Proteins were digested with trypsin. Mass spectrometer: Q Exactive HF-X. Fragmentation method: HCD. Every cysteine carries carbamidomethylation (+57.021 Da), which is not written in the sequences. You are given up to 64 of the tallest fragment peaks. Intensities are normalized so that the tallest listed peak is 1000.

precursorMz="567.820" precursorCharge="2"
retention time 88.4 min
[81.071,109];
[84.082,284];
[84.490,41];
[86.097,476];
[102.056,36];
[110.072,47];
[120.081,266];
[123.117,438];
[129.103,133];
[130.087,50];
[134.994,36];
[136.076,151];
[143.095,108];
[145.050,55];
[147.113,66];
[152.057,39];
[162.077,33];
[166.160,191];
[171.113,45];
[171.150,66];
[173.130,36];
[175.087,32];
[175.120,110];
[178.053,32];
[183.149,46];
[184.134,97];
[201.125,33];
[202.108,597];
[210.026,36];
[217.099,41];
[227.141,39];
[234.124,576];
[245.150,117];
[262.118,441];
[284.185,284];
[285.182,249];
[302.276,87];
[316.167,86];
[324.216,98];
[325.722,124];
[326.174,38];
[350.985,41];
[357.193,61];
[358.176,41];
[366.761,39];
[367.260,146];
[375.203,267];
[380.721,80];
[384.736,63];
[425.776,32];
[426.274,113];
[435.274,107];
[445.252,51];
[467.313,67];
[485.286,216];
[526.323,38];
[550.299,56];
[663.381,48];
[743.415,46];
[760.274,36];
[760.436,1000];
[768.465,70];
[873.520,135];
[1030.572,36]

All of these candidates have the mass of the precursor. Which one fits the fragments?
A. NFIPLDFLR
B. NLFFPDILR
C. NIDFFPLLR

A, that is, NFIPLDFLR.

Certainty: 99%
Fragment assignments:
175.120: y1
435.274: y3
550.299: y4
663.381: y5
760.436: y6
380.721: y6 2+
873.520: y7
262.118: b2
375.203: b3
743.415: y6-NH3
357.193: b3-H2O
358.176: b3-NH3
234.124: a2
326.174: PLD internal
86.097: Imm-L/I
120.081: Imm-F